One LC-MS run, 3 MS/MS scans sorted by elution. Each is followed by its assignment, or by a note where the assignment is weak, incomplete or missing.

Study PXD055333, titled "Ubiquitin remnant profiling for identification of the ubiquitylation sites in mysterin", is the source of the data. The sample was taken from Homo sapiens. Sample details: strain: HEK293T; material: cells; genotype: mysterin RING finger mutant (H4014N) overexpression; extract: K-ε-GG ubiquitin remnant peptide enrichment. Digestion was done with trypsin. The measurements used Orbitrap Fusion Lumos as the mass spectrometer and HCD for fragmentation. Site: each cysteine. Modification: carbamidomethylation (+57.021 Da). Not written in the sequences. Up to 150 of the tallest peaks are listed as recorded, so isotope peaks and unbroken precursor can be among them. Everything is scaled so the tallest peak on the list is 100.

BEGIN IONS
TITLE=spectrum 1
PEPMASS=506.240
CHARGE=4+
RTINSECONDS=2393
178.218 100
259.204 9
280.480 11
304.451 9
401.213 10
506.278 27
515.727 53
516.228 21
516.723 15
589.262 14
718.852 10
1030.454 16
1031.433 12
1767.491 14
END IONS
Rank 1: K[GG]MNKQTFPEHCSLCK
Posterior probability: 40%
Other candidates: KMNK[GG]QTFPEHCSLCK (prob. 20%)
Measured neutral mass: 2020.931 Da
Ion assignments (first sequence):
m/z 515.727: y8 2+
m/z 516.228: y8 2+ M+1
m/z 1030.454: y8
m/z 589.262: y9 2+

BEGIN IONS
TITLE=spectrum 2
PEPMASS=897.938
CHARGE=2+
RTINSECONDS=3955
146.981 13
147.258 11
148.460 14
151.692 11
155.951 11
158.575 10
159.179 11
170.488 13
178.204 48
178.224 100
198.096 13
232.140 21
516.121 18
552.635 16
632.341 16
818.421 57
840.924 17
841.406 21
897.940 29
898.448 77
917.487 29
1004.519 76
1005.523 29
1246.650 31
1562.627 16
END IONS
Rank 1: IGSCMK[GG]SVGEVMGIGR
Posterior probability: 90%
Share of listed intensity explained: 38%
Measured neutral mass: 1793.861 Da
Ion assignments:
m/z 1004.519: y10
m/z 818.421: y8
m/z 1246.650: y11
m/z 917.487: y9
m/z 897.940: precursor 2+
m/z 1005.523: y10 M+1
m/z 232.140: y2

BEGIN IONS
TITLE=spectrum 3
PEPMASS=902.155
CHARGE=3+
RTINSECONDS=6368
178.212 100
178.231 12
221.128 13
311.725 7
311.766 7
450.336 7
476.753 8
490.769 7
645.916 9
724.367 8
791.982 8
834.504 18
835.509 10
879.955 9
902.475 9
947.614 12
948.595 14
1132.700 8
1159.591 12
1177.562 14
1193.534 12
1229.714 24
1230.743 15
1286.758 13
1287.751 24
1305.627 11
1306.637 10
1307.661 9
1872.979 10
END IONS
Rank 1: TFPTHPYFSVQLGPGQLSLFNLLK
Posterior probability: 60%
Measured neutral mass: 2703.443 Da
Ion assignments:
m/z 1229.714: y11
m/z 834.504: y7
m/z 1177.562: b10
m/z 1286.758: y12
m/z 221.128: a2
m/z 1305.627: b11
m/z 1306.637: b11 M+1
m/z 835.509: y7 M+1